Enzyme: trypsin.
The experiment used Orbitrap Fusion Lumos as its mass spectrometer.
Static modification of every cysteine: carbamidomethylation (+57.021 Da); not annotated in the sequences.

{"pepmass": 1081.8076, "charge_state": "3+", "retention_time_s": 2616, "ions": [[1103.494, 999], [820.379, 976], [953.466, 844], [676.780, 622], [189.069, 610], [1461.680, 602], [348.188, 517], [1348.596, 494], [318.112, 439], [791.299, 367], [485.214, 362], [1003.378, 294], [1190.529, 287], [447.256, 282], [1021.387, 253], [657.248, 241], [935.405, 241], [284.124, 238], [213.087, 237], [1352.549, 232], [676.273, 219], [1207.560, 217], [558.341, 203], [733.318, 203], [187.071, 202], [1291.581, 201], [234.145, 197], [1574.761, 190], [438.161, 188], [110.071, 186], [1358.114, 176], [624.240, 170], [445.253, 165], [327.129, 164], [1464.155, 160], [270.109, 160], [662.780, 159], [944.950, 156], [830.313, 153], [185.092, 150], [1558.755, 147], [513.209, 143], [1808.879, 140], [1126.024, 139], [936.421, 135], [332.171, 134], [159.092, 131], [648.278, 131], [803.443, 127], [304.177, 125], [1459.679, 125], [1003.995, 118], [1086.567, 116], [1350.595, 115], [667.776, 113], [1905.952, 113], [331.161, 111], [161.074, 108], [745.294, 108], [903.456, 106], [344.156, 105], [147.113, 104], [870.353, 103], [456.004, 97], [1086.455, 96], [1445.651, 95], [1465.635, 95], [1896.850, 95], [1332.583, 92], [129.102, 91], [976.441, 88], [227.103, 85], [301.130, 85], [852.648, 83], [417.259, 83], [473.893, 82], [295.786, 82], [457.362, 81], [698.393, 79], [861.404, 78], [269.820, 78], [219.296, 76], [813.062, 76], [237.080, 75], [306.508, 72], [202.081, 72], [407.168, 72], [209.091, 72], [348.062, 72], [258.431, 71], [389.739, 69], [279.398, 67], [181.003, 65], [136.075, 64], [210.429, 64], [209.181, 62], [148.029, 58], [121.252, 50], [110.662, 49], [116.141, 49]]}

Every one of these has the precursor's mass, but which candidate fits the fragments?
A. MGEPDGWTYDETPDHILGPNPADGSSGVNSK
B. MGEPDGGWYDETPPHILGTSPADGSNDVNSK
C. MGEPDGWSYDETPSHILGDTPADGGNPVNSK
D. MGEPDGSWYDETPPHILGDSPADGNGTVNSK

B fits best.

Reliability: 99%
Fragment assignments: 110.071 -> immonium H | 129.102 -> y1-18 | 136.075 -> immonium Y | 147.113 -> y1 | 159.092 -> immonium W | 161.074 -> a2 | 185.092 -> internal-SP | 187.071 -> internal-GE | 189.069 -> b2 | 202.081 -> internal-SN | 209.091 -> internal-EP-18 | 213.087 -> internal-PD | 227.103 -> internal-EP | 234.145 -> y2 | 270.109 -> internal-PDG | 284.124 -> internal-GEP | 301.130 -> internal-GGW | 318.112 -> b3 | 327.129 -> internal-PDGG | 331.161 -> y3-17 | 332.171 -> internal-PPH | 348.188 -> y3 | 407.168 -> internal-GWY | 445.253 -> internal-PPHI | 447.256 -> y4 | 513.209 -> internal-PDGGW | 558.341 -> internal-PPHIL | 676.273 -> internal-PDGGWY | 820.379 -> y8 | 830.313 -> b8 | 935.405 -> y9 | 944.950 -> y19-17^2 | 953.466 -> y19^2 | 1003.995 -> y20^2 | 1103.494 -> y11 | 1126.024 -> y22^2 | 1190.529 -> y12 | 1207.560 -> y23^2 | 1291.581 -> y13 | 1348.596 -> y14 | 1461.680 -> y15 | 1574.761 -> y16 | 1808.879 -> y18